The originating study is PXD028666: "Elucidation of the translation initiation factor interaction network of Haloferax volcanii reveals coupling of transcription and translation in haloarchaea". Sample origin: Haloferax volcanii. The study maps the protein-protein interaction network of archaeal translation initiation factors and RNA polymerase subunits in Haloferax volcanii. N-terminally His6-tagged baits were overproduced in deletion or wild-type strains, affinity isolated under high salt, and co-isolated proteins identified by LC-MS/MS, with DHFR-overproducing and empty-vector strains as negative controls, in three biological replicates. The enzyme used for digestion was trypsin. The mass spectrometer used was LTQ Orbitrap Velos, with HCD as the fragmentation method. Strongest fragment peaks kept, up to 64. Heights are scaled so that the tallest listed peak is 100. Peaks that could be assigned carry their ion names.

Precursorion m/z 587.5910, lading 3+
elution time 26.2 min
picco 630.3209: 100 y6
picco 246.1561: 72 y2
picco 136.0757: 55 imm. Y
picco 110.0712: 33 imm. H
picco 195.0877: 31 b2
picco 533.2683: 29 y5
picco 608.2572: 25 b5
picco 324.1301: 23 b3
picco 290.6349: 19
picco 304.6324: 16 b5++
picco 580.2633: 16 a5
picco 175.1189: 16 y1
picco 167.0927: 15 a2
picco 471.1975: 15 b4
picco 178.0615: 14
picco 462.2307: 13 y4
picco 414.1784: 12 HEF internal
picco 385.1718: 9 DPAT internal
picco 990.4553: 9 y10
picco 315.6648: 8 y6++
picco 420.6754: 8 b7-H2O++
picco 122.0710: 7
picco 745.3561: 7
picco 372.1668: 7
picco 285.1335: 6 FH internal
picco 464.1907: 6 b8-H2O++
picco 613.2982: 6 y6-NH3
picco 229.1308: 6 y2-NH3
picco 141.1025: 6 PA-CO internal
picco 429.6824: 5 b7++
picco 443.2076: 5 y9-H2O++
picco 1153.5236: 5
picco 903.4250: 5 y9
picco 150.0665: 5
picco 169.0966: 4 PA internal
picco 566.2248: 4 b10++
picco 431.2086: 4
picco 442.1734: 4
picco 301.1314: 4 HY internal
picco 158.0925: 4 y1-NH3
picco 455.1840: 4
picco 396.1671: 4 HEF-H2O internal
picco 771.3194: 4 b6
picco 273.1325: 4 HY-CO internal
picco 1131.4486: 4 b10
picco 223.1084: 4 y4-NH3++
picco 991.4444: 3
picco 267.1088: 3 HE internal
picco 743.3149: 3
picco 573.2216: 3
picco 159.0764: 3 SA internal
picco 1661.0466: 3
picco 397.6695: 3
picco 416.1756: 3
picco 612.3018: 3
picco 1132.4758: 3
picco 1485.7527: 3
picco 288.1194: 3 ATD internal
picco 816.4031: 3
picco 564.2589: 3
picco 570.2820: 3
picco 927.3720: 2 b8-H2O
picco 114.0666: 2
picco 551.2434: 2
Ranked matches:
- GHEFHYSSADPATDAR | near certain, 99%
Modified residues: none | Molecular formula: C75H105N23O27 | Calculated monoisotopic mass: 1759.7550 Da | Error: -2.2 ppm | Intensity explained: 84% | Cleavages seen: 11 of 15 | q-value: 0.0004 | Source protein: Cobyrinate a,c-diamide synthase (cbiA, A0A558GBF0) | Protein's organism: Haloferax volcanii | Measured neutral mass: 1759.751 Da